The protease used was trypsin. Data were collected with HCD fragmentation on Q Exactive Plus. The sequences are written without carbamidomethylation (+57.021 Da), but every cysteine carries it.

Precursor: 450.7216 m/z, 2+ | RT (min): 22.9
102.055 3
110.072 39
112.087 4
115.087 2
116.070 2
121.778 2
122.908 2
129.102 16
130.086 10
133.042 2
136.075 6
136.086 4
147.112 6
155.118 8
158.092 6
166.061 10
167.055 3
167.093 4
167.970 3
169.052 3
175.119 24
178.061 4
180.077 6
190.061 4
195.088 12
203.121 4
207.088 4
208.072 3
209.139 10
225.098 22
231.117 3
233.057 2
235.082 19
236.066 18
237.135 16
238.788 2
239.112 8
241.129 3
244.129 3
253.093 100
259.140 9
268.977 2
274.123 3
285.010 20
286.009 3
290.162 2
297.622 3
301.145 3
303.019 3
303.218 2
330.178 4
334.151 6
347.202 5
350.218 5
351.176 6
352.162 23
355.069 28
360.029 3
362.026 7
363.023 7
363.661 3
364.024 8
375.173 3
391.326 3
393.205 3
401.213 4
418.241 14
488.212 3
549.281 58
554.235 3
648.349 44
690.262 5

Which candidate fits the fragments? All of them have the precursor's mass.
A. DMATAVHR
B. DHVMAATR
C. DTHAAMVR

Option: B; peptide: DHVMAATR.

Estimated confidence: confident, 99%
Marked peaks: 175.119 is y1+, 347.202 is y3+, 418.241 is y4+, 549.281 is y5+, 648.349 is y6+, 393.205 is y7++, 253.093 is b2+, 352.162 is b3+, 554.235 is b5+, 363.661 is b7++, 158.092 is y1-NH3+, 259.140 is y2-NH3+, 330.178 is y3-NH3+, 401.213 is y4-NH3+, 235.082 is b2-H2O+, 334.151 is b3-H2O+, 225.098 is a2+, 203.121 is internal-VM-CO, 209.139 is internal-HV-CO, 231.117 is internal-VM, 237.135 is internal-HV, 244.129 is internal-AAT, 274.123 is internal-MAA, 110.072 is imm H, 112.087 is imm R-NH3